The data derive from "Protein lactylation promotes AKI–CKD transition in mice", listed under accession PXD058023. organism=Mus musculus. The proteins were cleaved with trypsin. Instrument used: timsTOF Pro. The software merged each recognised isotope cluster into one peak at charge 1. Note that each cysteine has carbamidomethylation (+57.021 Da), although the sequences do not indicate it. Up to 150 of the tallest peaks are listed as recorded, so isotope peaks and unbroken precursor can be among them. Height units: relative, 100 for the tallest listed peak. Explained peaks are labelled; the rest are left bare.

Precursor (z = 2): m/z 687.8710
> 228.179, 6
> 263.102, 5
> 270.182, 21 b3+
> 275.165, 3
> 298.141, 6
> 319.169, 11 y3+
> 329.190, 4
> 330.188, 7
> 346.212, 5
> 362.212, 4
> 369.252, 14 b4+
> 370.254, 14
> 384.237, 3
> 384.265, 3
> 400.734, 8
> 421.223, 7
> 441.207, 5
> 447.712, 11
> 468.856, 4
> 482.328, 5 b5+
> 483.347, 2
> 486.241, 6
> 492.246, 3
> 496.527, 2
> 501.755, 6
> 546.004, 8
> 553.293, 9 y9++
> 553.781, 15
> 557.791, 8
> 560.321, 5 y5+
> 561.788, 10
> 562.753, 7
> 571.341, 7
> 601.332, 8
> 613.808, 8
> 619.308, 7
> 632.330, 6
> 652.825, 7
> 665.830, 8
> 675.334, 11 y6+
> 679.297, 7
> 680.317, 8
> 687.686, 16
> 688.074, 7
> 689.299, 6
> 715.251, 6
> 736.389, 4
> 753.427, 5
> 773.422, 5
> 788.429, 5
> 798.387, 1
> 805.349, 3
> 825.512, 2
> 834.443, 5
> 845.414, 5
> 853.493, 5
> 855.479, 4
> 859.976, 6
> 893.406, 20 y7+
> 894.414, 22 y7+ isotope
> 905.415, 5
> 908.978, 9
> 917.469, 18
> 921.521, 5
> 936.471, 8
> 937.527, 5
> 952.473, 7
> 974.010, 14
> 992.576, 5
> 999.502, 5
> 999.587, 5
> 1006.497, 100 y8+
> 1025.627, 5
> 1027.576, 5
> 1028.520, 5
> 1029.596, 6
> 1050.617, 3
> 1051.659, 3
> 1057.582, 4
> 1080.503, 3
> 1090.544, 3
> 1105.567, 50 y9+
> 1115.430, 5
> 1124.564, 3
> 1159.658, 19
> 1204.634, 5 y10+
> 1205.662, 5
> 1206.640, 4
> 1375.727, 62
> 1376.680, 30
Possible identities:
1. GLVVIW[Dioxidation]DLQGSR, 0.90
Chemical formula: C61H99N17O19
Monoisotopic mass: 1373.7303 Da
Matched intensity: 33%
From protein: LLGL scribble cell polarity complex component 2 (Llgl2, Q3TJ91)
Location: 211-222
Organism: Mus musculus
Order not shown by the fragments: G1-L2, L8-Q9, G10-R12